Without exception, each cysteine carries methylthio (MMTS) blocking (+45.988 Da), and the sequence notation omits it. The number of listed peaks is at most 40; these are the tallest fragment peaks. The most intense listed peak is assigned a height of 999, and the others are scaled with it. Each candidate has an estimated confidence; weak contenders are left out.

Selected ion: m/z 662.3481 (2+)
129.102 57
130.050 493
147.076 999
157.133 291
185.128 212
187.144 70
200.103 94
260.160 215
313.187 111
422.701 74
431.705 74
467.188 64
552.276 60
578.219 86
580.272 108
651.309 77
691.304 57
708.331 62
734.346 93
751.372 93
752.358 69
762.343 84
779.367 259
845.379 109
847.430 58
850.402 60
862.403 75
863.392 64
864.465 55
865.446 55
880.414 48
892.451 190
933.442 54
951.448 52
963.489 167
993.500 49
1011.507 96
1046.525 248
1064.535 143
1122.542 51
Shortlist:
1. LAQAEEHLATLQ - very high, 99%
Modifications: none
Elemental formula: C57H94N16O20
Monoisotopic mass: 1322.6830 Da
Precursor error: -1.0 ppm
Cleavages seen: 7 of 11
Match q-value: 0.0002
Observed mass: 1322.682 Da
Specificity: one end was not made by the enzyme
Order taken from the database: L1-A2, A4-H7
Assignments:
147.08,y1
130.05,y1-NH3
157.13,a2
779.37,b7
1046.53,b10-H2O
260.16,y2
185.13,b2
892.45,b8
963.49,b9
1064.54,b10
313.19,b3
1011.51,y9
200.10,internal-AQ
751.37,a7
762.34,b7-NH3
467.19,internal-AEEH
1122.54,y10-NH3
993.50,y9-H2O

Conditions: Species: Marchantia polymorpha. Digestion of the proteins employed trypsin. Instrument = Orbitrap Exploris 480; fragmentation = HCD.